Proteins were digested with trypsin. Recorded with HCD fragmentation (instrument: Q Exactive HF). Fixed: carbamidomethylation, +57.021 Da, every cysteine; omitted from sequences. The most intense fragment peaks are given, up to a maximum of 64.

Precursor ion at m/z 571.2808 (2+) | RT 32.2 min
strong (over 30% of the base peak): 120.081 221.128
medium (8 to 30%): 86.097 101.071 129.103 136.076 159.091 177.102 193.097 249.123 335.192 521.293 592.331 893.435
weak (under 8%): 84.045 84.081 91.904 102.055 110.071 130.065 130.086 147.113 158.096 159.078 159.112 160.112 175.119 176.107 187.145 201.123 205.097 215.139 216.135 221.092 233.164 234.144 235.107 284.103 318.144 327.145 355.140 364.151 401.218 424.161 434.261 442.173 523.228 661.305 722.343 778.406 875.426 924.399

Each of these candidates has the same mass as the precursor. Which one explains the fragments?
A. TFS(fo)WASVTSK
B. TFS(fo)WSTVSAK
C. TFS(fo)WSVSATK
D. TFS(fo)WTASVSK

A fits best. Series b and y, matched ions: 10 for A, 7 for B, 6 for C and 7 for D.

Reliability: 90%
Fragment matches: 84.08 [Imm-K-NH3], 120.08 [Imm-F], 129.10 [y1-H2O], 130.09 [y1-NH3], 147.11 [y1], 159.08 [internal-AS], 159.09 [Imm-W], 201.12 [internal-VT], 216.14 [y2-H2O], 221.13 [a2], 234.14 [y2], 249.12 [b2], 335.19 [y3], 364.15 [b3], 434.26 [y4], 521.29 [y5], 592.33 [y6], 778.41 [y7], 875.43 [y8-H2O], 893.44 [y8]